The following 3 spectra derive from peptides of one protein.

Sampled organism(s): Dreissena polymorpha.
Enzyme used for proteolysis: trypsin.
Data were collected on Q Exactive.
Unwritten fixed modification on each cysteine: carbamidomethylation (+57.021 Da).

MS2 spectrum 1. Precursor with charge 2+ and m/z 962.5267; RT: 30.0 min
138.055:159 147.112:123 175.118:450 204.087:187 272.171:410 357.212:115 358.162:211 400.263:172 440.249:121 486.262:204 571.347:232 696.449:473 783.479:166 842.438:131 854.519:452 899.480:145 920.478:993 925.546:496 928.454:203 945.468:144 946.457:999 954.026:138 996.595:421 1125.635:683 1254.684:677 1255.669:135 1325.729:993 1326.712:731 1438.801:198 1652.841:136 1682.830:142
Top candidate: KLDEIAEEAAASPAKKPR
Probability: 99%
Assigned peaks:
175.118 y1
272.171 y2
357.212 b3
358.162 LDE internal
400.263 y3
486.262 b4
696.449 y6
783.479 y7
854.519 y8
925.546 y9
928.454 b8
954.026 precursor-NH3++
996.595 y10
1125.635 y11
1254.684 y12
1325.729 y13
1438.801 y14

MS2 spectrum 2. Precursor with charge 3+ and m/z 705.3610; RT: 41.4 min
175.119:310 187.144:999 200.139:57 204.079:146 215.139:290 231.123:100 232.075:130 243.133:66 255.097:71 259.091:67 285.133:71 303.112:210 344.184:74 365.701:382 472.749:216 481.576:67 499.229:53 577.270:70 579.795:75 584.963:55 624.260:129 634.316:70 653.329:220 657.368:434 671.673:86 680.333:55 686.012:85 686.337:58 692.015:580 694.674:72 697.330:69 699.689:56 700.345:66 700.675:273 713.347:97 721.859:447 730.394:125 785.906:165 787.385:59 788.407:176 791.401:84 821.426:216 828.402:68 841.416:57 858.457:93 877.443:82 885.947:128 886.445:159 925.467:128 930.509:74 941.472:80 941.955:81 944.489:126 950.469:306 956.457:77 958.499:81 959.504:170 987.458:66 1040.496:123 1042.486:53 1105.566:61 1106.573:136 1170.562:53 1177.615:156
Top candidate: TLEEAKHFVDVDVNEGRR
Probability: 99%
Assigned peaks:
175.119 y1
187.144 a2
200.139 AK internal
215.139 b2
243.133 LE internal
259.091 EE internal
285.133 HF internal
344.184 b3
365.701 y6++
472.749 y8++
499.229 HFVD internal
579.795 y10++
653.329 y11++
671.673 y17+++
699.689 precursor-NH3+++
713.347 y12-NH3++
721.859 y12++
730.394 y6
785.906 y13++
791.401 b7-H2O
821.426 y14++
828.402 y7-NH3
885.947 y15++
886.445 y15++ iso1
941.955 y16-NH3++
944.489 y8
950.469 y16++
1042.486 y9-NH3

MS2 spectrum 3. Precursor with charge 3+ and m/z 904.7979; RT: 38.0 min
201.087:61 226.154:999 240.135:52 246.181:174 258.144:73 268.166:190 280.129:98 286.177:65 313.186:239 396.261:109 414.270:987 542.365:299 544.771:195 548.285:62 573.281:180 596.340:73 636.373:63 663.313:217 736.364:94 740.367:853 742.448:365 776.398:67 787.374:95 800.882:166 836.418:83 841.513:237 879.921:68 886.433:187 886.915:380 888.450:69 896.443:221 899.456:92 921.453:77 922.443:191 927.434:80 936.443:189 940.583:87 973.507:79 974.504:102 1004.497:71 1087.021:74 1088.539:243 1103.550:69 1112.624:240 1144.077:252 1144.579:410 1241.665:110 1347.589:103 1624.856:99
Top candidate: (+42.01)-ASPKPEIAHDGPTQEGDVVAEKPAVK
Probability: 99%
Assigned peaks:
201.087 b2
226.154 PK internal
240.135 EK-H2O internal
246.181 y2
258.144 EK internal
268.166 PAV internal
280.129 b3-H2O
313.186 SPK internal
396.261 y4-H2O
414.270 y4
542.365 y5
544.771 b10++
548.285 PEIAH internal
573.281 b11++
636.373 PKPEIA internal
663.313 PEIAHD internal
736.364 b14++
742.448 y7
800.882 b15++
841.513 y8
886.915 b17++
927.434 b18-H2O++
936.443 b18++
940.583 y9
973.507 b9
974.504 y19++
1088.539 b10
1112.624 y11
1144.077 y22++
1144.579 y22++ iso1
1241.665 y12
1624.856 y16

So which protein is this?
Uncharacterized protein (DPMN_130614, A0A9D4HBB2).

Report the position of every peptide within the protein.
ASPKPEIAHDGPTQEGDVVAEKPAVK (2-27), KLDEIAEEAAASPAKKPR (60-77), TLEEAKHFVDVDVNEGRR (125-142).

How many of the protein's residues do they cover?
Together they cover 62 out of 208 residues (30%).